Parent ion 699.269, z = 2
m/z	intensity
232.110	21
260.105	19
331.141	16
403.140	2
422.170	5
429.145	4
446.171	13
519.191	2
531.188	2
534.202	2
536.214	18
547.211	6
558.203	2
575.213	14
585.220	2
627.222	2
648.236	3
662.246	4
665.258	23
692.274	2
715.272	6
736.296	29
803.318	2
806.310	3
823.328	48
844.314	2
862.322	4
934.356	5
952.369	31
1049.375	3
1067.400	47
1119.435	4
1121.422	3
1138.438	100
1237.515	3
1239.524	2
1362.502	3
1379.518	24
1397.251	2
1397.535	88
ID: C[Carbamidomethyl]VADESAENC[Carbamidomethyl]DK
Posterior probability: 99%
Chemical formula: C52H84N16O25S2; Calculated monoisotopic mass: 1396.5235 Da; Matched intensity: 89%; Bonds covered: 9 of 11; Source protein: Albumin (ALB, P02768); Location: 77-88; Protein's organism: Homo sapiens; Neutral mass: 1396.523 Da; Cleavage: one end was not made by the enzyme
Matched peaks:
1138.438	y10
1397.535	p
823.328	y7
1067.400	y9
952.369	y8
736.296	y6
665.258	y5
232.110	a2
260.105	b2
536.214	y4
331.141	b3
575.213	b5
446.171	b4
715.272	b7-H2O
934.356	y8-H2O
422.170	y3
862.322	b8
662.246	b6
1049.375	y9-H2O
648.236	y5-NH3
806.310	y7-NH3
1237.515	y11
519.191	y4-NH3
534.202	y9(2+)
844.314	b8-H2O

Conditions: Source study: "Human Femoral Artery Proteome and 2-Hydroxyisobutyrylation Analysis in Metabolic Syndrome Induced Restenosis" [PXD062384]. Species sampled: Homo sapiens. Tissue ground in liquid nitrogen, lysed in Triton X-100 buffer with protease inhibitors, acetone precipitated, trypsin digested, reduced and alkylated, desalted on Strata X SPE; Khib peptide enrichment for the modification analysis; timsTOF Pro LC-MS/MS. Cleavage enzyme: trypsin. Measured on timsTOF Pro. Where isotope peaks gave a fragment's charge, it was converted to its singly charged m/z.